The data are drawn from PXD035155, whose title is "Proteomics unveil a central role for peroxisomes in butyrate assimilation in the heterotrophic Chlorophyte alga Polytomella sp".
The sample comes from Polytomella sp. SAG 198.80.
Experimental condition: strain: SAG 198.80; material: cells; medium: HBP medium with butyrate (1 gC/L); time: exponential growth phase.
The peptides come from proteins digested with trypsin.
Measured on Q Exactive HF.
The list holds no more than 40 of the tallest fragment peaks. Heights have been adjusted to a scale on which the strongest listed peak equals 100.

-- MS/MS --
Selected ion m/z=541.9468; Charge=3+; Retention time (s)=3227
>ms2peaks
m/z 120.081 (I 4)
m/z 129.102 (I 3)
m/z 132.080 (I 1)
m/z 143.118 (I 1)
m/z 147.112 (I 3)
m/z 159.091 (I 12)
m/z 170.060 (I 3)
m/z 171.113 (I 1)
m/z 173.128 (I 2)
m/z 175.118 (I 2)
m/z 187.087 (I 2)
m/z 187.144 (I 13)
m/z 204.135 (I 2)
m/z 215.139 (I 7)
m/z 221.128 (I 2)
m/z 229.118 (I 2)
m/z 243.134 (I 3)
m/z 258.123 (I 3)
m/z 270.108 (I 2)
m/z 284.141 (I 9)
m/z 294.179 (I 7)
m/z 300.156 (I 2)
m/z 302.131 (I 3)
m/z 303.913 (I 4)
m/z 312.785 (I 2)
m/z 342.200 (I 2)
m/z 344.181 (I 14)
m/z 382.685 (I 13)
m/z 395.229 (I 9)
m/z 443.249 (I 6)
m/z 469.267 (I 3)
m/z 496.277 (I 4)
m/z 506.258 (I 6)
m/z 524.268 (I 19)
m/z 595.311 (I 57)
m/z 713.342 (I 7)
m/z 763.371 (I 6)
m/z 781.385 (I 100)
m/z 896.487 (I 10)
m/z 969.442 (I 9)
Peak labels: 147.112 = y1 +K | 294.179 = y2 +F | 395.229 = y3 +T | 524.268 = y4 +E | 595.311 = y5 +A | 781.385 = y6 +W | 215.139 = b2 +TL | 344.181 = b3 +E | 443.249 = b4 +V | 129.102 = y1-H2O | 506.258 = y4-H2O | 763.371 = y6-H2O | 382.685 = y6-NH3 2+ | 496.277 = b5-H2O | 187.144 = a2 | 143.118 = int. VA-CO | 171.113 = int. VA | 229.118 = int. EV | 243.134 = int. LE | 258.123 = int. WA | 300.156 = int. EVA | 342.200 = int. LEV | 120.081 = imm(F) | 159.091 = imm(W)
First choice: TLEVAESIWAETFK
Confidence: 99%
Modified residues: none; Theoretical neutral mass: 1622.8192 Da; Mass error: -0.4 ppm; Intensity explained: 83%; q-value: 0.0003; Order not shown by the fragments: T1-L2, A5-I8